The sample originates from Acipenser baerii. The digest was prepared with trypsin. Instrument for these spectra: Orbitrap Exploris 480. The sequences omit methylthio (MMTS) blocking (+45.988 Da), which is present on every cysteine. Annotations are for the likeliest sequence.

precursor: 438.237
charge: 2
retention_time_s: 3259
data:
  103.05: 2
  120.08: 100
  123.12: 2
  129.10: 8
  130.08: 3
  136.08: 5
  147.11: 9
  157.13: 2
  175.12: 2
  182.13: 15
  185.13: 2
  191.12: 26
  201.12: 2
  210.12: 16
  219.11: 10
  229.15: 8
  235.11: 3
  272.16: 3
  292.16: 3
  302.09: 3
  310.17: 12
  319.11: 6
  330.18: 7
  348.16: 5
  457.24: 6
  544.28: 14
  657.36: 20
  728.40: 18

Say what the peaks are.
147.11 is y1; 310.17 is y2; 457.24 is y3; 544.28 is y4; 657.36 is y5; 728.40 is y6; 219.11 is b2; 129.10 is y1-H2O; 292.16 is y2-H2O; 191.12 is a2; 157.13 is int AL-CO; 185.13 is int AL; 201.12 is int LS; 235.11 is int SF; 272.16 is int ALS; 120.08 is immonium F; 136.08 is immonium Y

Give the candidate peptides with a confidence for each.
FALSFYK (high)

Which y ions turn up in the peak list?
y1, y2, y3, y4, y5 and y6.

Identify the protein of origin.
Antithrombin-III (EOD39_11455, A0A444UNQ6, Acipenser ruthenus), residues 1137 to 1143; number of other genes with the same peptide: 1.

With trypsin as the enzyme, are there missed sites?
No missed sites.

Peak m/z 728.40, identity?
m/z 728.40 is due to y6, that is, the last 6 residues (ALSFYK), charge 1+.